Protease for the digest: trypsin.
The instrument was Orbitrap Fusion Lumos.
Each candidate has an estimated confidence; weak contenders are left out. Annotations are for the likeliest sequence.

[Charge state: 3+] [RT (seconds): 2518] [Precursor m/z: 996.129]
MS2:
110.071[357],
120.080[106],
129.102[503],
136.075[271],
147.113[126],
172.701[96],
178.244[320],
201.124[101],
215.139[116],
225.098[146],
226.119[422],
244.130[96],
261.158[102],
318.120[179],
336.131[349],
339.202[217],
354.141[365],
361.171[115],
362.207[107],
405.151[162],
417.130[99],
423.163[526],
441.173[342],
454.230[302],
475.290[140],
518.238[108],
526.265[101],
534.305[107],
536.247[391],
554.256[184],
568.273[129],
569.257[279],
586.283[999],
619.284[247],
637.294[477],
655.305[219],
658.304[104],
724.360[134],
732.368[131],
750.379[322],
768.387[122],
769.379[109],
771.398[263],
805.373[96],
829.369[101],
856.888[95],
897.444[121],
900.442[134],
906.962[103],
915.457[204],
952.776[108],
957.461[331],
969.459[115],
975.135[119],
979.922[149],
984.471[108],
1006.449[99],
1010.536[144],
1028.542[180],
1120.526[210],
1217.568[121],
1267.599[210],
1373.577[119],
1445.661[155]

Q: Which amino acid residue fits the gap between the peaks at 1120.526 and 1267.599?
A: The match is phenylalanine (F): gap 147.073, residue mass 147.068.

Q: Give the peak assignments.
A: 361.171 [y3 +LDN]; 586.283 [y5 +PQ]; 771.398 [y7 +GK]; 900.442 [y8 +E]; 957.461 [y9 +G]; 1120.526 [y10 +Y]; 1267.599 [y11 +F]; 979.922 [y17 2+]; 354.141 [b3 +ESH]; 441.173 [b4 +S]; 554.256 [b5 +I]; 655.305 [b6 +T]; 768.387 [b7 +I]; 915.457 [b8 +F]; 1028.542 [b9 +I]; 568.273 [y5-H2O]; 569.257 [y5-NH3]; 336.131 [b3-H2O]; 423.163 [b4-H2O]; 536.247 [b5-H2O]; 637.294 [b6-H2O]; 750.379 [b7-H2O]; 897.444 [b8-H2O]; 1010.536 [b9-H2O]; 1006.449 [b17-H2O 2+]; 526.265 [a5]; 201.124 [internal-SI]; 215.139 [internal-IT]; 225.098 [internal-SH]; 226.119 [internal-PQ]; 244.130 [internal-DK]; 261.158 [internal-IF]; 339.202 [internal-PQL]; 362.207 [internal-TIF]; 454.230 [internal-PQLD]; 475.290 [internal-ITIF]; 110.071 [H immonium]; 120.080 [F immonium]; 136.075 [Y immonium]

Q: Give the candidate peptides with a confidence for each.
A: {"ESHSITIFIGEDDKM[+15.9949]FYGEGKPQLDN": "99%"}

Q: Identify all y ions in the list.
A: y3, y5, y7, y8, y9, y10, y11 and y17.